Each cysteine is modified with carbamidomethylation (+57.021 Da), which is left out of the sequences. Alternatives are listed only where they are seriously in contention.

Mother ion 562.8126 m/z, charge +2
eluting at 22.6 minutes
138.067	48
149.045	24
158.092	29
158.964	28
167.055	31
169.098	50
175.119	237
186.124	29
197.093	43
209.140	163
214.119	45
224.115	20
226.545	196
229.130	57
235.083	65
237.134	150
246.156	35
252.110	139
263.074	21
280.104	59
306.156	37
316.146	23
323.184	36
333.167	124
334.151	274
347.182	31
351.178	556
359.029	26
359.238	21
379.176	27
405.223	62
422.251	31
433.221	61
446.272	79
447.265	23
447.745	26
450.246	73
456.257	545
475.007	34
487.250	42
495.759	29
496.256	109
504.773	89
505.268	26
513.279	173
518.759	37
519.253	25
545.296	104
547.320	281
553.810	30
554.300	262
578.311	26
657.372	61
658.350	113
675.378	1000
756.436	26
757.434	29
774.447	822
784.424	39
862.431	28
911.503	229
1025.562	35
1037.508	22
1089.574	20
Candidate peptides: {"VNHVQTSLAR": "99%"}
Elemental formula: C47H81N17O15
Precursor error: +0.7 ppm
Observed mass: 1123.611 Da
Specificity: one end was not made by the enzyme
Assignments: {"y1+": 175.12, "y2+": 246.16, "y3+": 359.24, "y4+": 446.27, "y5+": 547.32, "y6+": 675.38, "y7+": 774.45, "y8+": 911.50, "y8++": 456.26, "y9++": 513.28, "b2+": 214.12, "b3+": 351.18, "b4+": 450.25, "y1-NH3+": 158.09, "y2-NH3+": 229.13, "y6-H2O+": 657.37, "y6-NH3+": 658.35, "y7-H2O+": 756.44, "y8-NH3++": 447.75, "b2-NH3+": 197.09, "b3-H2O+": 333.17, "b3-NH3+": 334.15, "b4-NH3+": 433.22, "a2+": 186.12, "a3+": 323.18, "a4+": 422.25, "precursor-H2O++": 553.81, "precursor-NH3++": 554.30, "internal HV-CO": 209.14, "internal NH-CO": 224.12, "internal HV": 237.13, "internal NH": 252.11}

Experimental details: This one is from Fomitopsis pinicola. Digestion of the proteins employed trypsin. Instrument of acquisition: Orbitrap Exploris 480.